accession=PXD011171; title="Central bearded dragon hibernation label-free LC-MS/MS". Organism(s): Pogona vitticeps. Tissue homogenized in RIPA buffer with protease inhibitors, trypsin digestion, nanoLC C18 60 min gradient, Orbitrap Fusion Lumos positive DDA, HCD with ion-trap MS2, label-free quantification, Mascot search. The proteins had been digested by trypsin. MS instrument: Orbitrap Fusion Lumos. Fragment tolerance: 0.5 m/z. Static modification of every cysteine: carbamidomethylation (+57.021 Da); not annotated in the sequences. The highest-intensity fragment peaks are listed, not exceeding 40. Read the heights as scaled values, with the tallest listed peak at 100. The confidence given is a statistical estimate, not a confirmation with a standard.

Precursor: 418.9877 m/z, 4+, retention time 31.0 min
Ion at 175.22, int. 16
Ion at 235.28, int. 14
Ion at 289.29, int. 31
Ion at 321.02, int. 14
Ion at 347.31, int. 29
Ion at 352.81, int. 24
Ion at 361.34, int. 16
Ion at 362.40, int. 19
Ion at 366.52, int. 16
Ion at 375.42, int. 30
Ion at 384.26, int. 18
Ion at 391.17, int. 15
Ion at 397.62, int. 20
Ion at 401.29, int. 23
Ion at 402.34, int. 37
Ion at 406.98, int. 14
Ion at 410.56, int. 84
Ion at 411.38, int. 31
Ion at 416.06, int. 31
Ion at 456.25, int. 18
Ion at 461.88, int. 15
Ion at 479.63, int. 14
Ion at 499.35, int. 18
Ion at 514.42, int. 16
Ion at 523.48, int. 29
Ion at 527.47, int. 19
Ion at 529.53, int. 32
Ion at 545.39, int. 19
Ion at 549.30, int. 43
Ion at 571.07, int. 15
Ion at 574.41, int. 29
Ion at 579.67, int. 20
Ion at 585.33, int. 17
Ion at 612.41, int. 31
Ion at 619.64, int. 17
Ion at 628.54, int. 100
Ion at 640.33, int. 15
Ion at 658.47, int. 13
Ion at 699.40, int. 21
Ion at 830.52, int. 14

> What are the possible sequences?
* SSDKPLSKTALKNQR (prob. 99%)

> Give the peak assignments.
545.39,y4
658.47,y5
830.52,y7
416.06,y7++
523.48,y9++
628.54,y11++
529.53,y14+++
640.33,y5-H2O
499.35,b10-H2O++
175.22,y1 or b2

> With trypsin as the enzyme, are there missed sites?
The peptide has 2, after K8 and K12.

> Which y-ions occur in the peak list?
y4, y5, y7, y9, y11 and y14.

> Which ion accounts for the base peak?
m/z 628.54 is y11++: the last 11 residues (PLSKTALKNQR), charge 2+.

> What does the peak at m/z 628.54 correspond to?
It is y11++ at m/z 628.54: the last 11 residues (PLSKTALKNQR), charge 2+.